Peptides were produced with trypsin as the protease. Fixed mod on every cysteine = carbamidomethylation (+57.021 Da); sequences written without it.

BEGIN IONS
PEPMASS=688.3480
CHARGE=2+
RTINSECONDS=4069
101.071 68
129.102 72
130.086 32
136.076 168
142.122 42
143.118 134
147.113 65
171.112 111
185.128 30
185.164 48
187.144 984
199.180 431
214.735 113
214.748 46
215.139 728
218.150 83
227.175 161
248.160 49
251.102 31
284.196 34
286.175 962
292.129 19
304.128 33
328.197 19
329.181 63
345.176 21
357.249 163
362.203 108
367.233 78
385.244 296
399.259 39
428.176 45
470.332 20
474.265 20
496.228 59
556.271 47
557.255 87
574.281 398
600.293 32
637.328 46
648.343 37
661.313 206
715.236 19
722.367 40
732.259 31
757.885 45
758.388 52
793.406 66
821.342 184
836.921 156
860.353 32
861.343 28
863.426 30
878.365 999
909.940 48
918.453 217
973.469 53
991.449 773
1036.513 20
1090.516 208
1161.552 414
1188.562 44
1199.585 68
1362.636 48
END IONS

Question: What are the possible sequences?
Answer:
* TIAIVGCSPNDTK, probability 0.98

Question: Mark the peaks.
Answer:
y1-18	129.102
y1-17	130.086
y1	147.113
IA internal	185.128
a2	187.144
b2	215.139
y2	248.160
AIV internal	284.196
b3	286.175
y3-18	345.176
b4	399.259
PNDT internal	428.176
y5-18	556.271
y5-17	557.255
y5	574.281
y6	661.313
y7	821.342
y8-18	860.353
y8-17	861.343
y8	878.365
y10	1090.516
y11	1161.552

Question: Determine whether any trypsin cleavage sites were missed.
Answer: There are none.

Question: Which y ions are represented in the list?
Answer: y1, y2, y5, y6, y7, y8, y10 and y11.

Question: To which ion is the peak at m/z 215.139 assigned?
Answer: Peak m/z 215.139 -> b2: the first 2 residues (TI), charge 1+.

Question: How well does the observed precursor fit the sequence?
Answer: Referenced to the computed m/z of 688.3479, the error is +0.1 ppm.